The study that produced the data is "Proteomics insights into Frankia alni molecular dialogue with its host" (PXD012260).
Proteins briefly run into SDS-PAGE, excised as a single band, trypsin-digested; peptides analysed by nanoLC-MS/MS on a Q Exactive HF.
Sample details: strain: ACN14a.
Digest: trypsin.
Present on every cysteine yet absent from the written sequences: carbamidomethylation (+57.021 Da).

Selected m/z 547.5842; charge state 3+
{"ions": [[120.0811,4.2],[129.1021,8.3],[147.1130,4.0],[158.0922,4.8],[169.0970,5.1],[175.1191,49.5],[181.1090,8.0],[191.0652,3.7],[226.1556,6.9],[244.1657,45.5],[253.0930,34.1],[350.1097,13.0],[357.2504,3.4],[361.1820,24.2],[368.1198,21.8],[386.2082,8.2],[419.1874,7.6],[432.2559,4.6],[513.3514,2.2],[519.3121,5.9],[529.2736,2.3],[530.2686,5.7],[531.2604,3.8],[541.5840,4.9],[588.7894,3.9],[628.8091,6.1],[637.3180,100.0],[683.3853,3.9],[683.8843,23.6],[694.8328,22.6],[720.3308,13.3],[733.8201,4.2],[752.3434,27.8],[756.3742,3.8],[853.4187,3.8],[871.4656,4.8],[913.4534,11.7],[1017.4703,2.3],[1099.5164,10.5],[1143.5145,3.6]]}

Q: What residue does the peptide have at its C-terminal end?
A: Arginine, symbol R.

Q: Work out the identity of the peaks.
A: 175.1191 = y1 | 361.1820 = y3 | 720.3308 = y6 | 588.7894 = y11²⁺ | 637.3180 = y12²⁺ | 694.8328 = y13²⁺ | 752.3434 = y14²⁺ | 253.0930 = b2 | 368.1198 = b3 | 733.8201 = b14²⁺ | 158.0922 = y1-NH3 | 1017.4703 = y9-NH3 | 628.8091 = y12-NH3²⁺ | 350.1097 = b3-H2O | 541.5840 = prec-H2O³⁺ | 169.0970 = PA internal | 120.0811 = imm F

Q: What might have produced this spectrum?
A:
#1 HDDPAAASRPFDADR | 99%

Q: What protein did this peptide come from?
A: 3-oxoacyl-[acyl-carrier-protein] synthase 1 (Beta-ketoacyl-ACP synthase 1) (KAS 1) (fabF, Q0RJL7), residues 197 to 211.

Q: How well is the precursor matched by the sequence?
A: The deviation from the calculated m/z of 547.5852 is -1.9 ppm.

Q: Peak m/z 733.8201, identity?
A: The peak at m/z 733.8201 is the ion b14²⁺, which here means the first 14 residues (HDDPAAASRPFDAD), charge 2+.